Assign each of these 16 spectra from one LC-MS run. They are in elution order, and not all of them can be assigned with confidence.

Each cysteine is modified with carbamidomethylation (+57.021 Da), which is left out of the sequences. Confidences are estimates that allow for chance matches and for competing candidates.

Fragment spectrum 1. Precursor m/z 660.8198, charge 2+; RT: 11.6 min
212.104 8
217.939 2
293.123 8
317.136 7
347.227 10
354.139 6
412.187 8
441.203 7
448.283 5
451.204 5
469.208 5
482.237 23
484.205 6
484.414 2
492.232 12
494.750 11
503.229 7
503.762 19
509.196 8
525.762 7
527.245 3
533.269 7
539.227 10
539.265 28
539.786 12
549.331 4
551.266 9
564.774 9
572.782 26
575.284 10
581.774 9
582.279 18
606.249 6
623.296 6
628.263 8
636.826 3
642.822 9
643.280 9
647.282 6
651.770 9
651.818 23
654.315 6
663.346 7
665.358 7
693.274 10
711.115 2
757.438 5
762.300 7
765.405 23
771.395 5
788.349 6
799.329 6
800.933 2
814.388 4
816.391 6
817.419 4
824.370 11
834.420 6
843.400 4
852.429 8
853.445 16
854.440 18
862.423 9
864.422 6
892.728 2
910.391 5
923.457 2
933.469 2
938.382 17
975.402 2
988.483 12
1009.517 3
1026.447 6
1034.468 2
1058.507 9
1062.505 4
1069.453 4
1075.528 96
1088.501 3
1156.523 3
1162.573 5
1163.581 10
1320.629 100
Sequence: unassigned

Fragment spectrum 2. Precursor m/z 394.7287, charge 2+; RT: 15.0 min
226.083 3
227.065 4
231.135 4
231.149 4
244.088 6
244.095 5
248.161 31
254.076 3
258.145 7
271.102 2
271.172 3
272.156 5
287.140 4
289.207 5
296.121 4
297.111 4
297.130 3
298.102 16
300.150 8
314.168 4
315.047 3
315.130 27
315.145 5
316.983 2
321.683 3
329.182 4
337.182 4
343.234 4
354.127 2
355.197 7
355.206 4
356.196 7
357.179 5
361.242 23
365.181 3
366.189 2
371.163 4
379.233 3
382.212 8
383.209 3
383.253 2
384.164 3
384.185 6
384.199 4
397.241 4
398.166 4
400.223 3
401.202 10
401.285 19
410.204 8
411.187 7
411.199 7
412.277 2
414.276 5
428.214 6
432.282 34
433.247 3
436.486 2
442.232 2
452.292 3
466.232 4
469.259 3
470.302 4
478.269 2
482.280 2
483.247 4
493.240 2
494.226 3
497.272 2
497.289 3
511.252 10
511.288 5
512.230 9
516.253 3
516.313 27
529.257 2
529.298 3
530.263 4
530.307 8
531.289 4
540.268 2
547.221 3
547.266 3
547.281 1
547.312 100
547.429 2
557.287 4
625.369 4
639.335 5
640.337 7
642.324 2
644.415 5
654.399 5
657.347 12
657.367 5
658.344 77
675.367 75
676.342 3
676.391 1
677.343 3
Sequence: LQDALTK
Estimated confidence: 0.80
Matched peaks: 231.135 = y2-NH3 | 244.095 = int. QD | 248.161 = y2 | 315.130 = int. QDA | 329.182 = a3 | 343.234 = y3-H2O | 357.179 = b3 | 361.242 = y3 | 401.202 = int. DALT | 410.204 = b4-H2O | 411.187 = b4-NH3 | 414.276 = y4-H2O | 428.214 = b4 | 432.282 = y4 | 529.298 = y5-H2O | 547.312 = y5 | 657.347 = y6-H2O | 658.344 = y6-NH3 | 675.367 = y6

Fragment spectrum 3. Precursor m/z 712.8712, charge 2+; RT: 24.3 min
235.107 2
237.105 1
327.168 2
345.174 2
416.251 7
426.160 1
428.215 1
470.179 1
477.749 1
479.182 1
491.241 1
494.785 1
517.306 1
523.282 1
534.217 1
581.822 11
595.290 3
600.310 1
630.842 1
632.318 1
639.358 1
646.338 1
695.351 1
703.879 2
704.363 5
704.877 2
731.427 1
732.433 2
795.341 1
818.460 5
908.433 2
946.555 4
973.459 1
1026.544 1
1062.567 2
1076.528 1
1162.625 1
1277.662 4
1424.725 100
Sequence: no peptide assigned

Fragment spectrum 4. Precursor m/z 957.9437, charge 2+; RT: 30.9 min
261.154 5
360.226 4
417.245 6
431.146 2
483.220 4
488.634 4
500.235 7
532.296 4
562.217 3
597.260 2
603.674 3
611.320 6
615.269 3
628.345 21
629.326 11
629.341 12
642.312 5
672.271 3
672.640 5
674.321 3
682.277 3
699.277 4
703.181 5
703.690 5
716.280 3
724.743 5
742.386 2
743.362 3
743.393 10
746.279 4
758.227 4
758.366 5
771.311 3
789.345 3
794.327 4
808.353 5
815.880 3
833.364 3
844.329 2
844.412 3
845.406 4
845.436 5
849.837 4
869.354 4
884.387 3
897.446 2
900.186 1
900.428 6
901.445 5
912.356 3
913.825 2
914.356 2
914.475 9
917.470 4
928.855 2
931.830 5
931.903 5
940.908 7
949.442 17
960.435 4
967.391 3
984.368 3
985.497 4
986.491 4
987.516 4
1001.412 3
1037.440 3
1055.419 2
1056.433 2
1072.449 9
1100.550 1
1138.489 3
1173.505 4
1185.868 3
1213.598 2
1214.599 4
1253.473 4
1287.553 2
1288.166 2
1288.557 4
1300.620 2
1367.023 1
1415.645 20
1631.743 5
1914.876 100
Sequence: unassigned
Some peaks fit a peptide that may have been co-isolated: DGLDVNSNNAATNPNGVNK, 2+, precursor 957.44. Ions: 261.154 = y2 | 360.226 = y3 | 417.245 = y4 | 500.235 = b5 | 628.345 = y6 | 742.386 = y7 | 914.475 = y9 | 1213.598 = y12 | 1300.620 = y13

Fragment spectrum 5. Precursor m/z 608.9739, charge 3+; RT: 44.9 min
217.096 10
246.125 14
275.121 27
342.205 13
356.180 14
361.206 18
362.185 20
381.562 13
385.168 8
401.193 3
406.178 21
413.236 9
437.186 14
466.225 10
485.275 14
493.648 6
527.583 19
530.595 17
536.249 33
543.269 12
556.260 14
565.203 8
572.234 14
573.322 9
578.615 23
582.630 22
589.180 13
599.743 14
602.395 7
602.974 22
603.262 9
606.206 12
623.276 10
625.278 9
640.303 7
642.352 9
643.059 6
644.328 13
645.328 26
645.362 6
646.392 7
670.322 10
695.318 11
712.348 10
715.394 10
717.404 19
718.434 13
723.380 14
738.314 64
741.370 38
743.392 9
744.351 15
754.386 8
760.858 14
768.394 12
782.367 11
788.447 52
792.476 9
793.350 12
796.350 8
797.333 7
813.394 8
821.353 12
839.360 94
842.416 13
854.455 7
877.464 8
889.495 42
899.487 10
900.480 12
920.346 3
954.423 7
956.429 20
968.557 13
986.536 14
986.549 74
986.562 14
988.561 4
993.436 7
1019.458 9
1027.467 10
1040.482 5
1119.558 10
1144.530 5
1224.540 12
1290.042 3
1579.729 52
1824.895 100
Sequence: no reliable match

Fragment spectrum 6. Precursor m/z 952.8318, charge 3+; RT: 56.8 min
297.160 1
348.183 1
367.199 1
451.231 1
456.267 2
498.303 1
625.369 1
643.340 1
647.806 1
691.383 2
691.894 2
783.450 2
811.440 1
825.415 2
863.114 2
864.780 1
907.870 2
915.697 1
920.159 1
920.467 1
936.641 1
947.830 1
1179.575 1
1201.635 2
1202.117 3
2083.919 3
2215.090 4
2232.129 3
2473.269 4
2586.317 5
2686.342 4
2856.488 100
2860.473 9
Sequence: VAVNAGIDASRLNVIANGEDTSVNKNSK
Estimated confidence: 0.60
Matched peaks: 348.183 = y3 | 367.199 = b4-NH3 | 625.369 = b7 | 811.440 = b9 | 863.114 = y25³⁺ | 1201.635 = y23²⁺ | 2215.090 = y21-NH3 | 2232.129 = y21 | 2473.269 = y24 | 2686.342 = y26 | 2856.488 = precursor

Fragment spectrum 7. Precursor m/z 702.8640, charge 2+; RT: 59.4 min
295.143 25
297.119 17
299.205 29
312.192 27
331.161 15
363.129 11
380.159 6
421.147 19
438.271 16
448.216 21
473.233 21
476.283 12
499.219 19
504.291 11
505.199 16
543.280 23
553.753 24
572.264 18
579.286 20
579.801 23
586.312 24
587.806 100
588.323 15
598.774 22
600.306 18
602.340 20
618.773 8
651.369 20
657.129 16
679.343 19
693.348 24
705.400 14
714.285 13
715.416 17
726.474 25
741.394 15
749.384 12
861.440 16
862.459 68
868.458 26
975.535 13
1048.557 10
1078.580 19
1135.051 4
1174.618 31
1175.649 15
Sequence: MVPTNYLIGPDGK
Estimated confidence: 0.75
Matched peaks: 473.233 = y5 | 579.286 = y11-NH3²⁺ | 586.312 = y6 | 587.806 = y11²⁺ | 862.459 = y8 | 1174.618 = y11

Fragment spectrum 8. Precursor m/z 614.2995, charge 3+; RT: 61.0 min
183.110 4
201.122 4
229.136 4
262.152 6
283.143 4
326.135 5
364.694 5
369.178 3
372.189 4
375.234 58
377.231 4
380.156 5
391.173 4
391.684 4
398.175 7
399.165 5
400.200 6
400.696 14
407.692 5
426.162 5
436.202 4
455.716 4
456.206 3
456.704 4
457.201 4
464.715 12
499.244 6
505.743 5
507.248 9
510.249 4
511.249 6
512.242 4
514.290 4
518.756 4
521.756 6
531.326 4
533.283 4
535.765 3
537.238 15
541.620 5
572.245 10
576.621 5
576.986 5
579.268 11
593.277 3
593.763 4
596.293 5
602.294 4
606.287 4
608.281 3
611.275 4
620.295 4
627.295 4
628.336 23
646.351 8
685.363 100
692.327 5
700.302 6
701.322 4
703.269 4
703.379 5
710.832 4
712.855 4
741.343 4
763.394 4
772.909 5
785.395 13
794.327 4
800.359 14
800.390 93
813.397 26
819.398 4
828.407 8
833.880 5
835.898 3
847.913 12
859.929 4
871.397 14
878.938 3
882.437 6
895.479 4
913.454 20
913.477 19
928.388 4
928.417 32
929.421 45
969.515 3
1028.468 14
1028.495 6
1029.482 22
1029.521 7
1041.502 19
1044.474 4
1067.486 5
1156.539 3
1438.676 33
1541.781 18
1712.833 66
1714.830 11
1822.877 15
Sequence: no reliable match

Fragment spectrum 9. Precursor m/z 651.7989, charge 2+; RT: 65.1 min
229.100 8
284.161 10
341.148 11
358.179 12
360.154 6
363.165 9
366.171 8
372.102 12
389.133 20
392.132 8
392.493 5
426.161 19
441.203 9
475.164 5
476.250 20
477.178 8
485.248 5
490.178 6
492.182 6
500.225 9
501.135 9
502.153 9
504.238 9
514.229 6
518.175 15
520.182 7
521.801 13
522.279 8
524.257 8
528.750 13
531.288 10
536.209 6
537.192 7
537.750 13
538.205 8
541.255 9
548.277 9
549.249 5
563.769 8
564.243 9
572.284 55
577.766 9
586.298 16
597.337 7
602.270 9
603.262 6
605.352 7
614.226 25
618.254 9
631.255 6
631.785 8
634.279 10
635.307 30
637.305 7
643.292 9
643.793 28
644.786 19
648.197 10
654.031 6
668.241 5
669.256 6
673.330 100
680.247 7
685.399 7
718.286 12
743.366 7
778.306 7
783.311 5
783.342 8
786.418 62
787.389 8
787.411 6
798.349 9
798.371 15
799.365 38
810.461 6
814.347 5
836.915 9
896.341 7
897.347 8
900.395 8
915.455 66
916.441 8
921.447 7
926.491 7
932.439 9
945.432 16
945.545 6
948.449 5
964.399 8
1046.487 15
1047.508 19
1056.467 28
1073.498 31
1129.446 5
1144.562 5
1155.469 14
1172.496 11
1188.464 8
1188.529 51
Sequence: unidentified

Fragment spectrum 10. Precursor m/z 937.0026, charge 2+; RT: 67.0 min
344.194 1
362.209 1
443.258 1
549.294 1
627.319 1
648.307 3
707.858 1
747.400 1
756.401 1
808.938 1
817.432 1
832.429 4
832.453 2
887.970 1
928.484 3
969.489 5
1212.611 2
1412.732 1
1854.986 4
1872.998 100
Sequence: FLTVSLDKHAISWAER
Estimated confidence: 0.90
Theoretical neutral mass: 1871.9894 Da
Order not shown by the fragments: F1-T3, S5-L6, A10-I11, S12-R16
Matched peaks: 344.194 = b3-H2O | 362.209 = b3 | 549.294 = y9²⁺ | 648.307 = y5 | 747.400 = y13-H2O²⁺ | 756.401 = y13²⁺ | 832.429 = y7 | 928.484 = precursor-NH3²⁺ | 969.489 = y8 | 1212.611 = y10 | 1412.732 = y12 | 1872.998 = precursor

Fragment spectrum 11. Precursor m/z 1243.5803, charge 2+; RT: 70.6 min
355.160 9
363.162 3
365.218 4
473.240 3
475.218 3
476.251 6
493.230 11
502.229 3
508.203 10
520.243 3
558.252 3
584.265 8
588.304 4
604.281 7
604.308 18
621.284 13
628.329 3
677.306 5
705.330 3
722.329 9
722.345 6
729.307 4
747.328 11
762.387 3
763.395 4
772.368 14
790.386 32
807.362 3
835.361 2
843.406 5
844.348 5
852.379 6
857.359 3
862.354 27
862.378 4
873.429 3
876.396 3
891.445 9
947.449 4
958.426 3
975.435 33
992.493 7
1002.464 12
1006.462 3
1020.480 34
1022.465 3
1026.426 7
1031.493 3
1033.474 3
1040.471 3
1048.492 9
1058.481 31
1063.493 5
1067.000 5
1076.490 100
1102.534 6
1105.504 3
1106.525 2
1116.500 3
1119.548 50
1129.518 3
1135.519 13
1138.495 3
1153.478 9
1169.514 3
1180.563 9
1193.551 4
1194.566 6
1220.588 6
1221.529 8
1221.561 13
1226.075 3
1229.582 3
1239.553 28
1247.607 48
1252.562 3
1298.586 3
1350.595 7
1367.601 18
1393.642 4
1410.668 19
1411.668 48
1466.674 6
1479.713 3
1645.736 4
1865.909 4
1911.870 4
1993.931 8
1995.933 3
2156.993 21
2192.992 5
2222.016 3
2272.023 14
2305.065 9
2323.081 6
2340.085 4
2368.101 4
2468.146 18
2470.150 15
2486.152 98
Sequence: no confident match

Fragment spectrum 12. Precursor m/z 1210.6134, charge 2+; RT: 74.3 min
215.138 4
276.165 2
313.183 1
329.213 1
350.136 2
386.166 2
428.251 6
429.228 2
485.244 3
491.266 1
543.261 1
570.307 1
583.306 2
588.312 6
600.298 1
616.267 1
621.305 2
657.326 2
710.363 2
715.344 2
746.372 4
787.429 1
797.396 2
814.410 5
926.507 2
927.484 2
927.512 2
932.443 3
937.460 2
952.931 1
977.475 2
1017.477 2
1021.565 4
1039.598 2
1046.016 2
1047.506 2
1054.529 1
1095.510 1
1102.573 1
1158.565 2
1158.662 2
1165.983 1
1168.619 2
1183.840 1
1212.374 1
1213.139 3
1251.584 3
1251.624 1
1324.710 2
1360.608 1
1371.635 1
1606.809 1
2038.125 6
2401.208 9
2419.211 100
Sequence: no reliable match
Some peaks fit a peptide that may have been co-isolated: NTLVNGGGVILEGVYADGTPNTTR, 2+, precursor 1209.62. Ions: 276.165 = y2 | 428.251 = b4 | 588.312 = y5 | 932.443 = y9 | 1095.510 = y10 | 1606.809 = y15

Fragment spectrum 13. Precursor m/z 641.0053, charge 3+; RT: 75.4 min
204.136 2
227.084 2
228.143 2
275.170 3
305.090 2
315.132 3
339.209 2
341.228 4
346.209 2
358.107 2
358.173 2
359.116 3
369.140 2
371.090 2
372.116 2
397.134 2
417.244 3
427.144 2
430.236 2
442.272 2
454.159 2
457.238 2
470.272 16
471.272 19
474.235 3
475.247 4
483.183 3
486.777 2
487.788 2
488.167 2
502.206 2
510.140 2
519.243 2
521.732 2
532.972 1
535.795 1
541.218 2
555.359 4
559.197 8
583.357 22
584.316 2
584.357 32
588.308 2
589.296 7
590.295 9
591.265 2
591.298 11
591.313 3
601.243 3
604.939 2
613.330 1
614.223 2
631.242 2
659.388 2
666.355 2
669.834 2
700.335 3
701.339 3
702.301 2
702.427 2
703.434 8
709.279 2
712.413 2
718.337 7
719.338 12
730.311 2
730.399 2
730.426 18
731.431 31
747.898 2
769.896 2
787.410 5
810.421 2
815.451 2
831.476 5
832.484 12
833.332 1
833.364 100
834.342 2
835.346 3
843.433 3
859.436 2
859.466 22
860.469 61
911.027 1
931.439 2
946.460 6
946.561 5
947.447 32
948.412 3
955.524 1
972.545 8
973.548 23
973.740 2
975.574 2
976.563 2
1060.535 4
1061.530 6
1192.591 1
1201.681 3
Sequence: no reliable match
Some peaks fit a peptide that may have been co-isolated: RALELFELIDENEAAGK, 3+, precursor 640.00. Ions: 204.136 = y2 | 275.170 = y3 | 341.228 = b3 | 346.209 = y4 | 470.272 = b4 | 475.247 = y5 | 583.357 = b5 | 589.296 = y6 | 718.337 = y7 | 730.426 = b6 | 833.364 = y8 | 859.466 = b7 | 972.545 = b8

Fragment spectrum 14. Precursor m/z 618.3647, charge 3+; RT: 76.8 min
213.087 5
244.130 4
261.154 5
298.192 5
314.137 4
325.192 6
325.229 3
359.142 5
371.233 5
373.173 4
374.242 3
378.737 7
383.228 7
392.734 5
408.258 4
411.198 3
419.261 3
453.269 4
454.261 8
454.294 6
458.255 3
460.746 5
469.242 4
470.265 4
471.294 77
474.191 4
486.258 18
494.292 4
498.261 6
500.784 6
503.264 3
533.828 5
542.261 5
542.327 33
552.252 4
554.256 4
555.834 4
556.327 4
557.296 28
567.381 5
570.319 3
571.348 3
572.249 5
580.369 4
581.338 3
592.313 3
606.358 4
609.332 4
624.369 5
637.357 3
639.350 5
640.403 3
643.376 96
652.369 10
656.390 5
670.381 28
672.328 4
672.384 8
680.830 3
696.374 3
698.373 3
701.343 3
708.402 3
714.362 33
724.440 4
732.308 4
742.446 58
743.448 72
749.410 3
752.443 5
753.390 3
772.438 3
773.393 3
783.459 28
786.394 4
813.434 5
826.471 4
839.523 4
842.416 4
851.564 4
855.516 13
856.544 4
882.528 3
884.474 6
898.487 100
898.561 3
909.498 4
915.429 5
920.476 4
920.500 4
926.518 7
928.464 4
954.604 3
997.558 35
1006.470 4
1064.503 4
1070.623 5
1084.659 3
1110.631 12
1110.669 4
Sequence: no confident match
Some peaks fit a peptide that may have been co-isolated: ALKEDLIDVLVTAPINK, 3+, precursor 618.03. Ions: 261.154 = y2 | 374.242 = y3 | 471.294 = y4 | 542.327 = y5 | 557.296 = b5 | 643.376 = y6 | 670.381 = b6 | 742.446 = y7 | 783.459 = b7 | 898.487 = b8 | 954.604 = y9 | 997.558 = b9

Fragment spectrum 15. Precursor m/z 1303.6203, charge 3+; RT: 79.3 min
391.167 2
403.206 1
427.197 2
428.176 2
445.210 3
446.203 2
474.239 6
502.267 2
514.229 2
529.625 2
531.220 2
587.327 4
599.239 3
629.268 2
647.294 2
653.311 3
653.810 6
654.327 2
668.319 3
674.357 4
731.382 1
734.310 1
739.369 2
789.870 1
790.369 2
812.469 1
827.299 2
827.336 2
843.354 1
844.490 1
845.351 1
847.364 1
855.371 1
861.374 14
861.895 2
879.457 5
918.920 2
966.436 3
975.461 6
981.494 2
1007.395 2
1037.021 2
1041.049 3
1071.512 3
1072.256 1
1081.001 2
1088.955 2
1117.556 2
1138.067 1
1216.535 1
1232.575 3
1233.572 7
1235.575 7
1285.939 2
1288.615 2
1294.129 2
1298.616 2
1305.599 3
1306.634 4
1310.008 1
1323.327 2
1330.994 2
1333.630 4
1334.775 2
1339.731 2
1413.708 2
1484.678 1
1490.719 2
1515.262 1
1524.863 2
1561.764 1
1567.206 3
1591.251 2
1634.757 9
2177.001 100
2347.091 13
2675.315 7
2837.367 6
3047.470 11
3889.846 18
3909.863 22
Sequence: unidentified
Some peaks fit a peptide that may have been co-isolated: GNSSVSNSQPLYVIDGIPMLNSGSGQPNDTFGSLAGGNR, 3+, precursor 1303.28. Ions: 403.206 = y4 | 474.239 = y5 | 587.327 = y6 | 674.357 = y7 | 731.382 = y8 | 861.374 = b9 | 1071.512 = b11 | 1333.630 = b13 | 1634.757 = y17 | 2177.001 = y22 | 2837.367 = y28 | 3047.470 = y30

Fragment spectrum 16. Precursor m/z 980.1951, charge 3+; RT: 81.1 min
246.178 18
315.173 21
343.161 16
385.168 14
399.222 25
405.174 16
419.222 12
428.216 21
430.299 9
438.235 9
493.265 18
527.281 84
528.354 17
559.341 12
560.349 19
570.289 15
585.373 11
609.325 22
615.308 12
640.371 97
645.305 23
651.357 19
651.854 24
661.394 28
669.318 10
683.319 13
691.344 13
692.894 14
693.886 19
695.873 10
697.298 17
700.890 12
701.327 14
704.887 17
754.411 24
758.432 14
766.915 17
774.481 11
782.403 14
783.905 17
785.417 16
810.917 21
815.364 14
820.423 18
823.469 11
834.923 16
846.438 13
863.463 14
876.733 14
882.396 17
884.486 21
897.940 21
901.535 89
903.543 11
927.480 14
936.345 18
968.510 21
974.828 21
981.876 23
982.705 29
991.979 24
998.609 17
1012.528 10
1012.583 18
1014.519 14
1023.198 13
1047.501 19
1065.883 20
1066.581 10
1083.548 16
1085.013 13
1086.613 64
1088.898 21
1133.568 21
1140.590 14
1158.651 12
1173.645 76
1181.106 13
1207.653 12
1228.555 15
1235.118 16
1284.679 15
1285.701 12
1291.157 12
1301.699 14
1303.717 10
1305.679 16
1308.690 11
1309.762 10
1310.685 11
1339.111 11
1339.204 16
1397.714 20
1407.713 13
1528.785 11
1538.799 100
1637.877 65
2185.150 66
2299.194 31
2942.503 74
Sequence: unassigned

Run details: The sample originates from Flavobacterium johnsoniae. Conditions of this sample: medium: CYE medium. The enzyme used for digestion was trypsin. MS/MS acquired on timsTOF Pro.